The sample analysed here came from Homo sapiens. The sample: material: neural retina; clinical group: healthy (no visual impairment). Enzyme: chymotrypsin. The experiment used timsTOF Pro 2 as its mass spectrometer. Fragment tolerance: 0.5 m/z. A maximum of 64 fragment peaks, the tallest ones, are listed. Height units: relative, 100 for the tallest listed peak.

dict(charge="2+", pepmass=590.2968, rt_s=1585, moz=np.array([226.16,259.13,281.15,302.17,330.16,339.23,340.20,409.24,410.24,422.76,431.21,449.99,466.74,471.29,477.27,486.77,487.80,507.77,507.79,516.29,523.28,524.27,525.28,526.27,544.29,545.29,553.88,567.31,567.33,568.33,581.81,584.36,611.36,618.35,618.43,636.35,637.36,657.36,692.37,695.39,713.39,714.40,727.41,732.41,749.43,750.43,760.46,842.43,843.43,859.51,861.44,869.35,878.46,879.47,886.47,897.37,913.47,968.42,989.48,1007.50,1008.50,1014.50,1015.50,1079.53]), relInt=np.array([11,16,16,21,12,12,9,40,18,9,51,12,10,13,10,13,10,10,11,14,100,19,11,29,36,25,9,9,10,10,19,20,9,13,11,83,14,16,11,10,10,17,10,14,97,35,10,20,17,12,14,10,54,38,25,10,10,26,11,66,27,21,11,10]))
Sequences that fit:
1) TAEELLNKDF, probability 99%
Theoretical neutral mass: 1178.5819 Da; Backbone bonds with an ion: 8 of 9; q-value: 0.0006; From protein: AP2-associated protein kinase 1 (AAK1, Q2M2I8); Precursor neutral mass: 1178.579 Da
Assignments:
281.15 → y2
302.17 → b3
409.24 → y3
431.21 → b4
516.29 → a5
523.28 → y4
524.27 → y4 isotope
526.27 → b5-H2O
544.29 → b5
618.35 → y5-H2O
636.35 → y5
637.36 → y5 isotope
657.36 → b6
732.41 → y6-NH3
749.43 → y6
750.43 → y6 isotope
861.44 → y7-NH3
878.46 → y7
879.47 → y7 isotope
989.48 → y8-H2O
1007.50 → y8
1008.50 → y8 isotope
1014.50 → b9
1015.50 → b9 isotope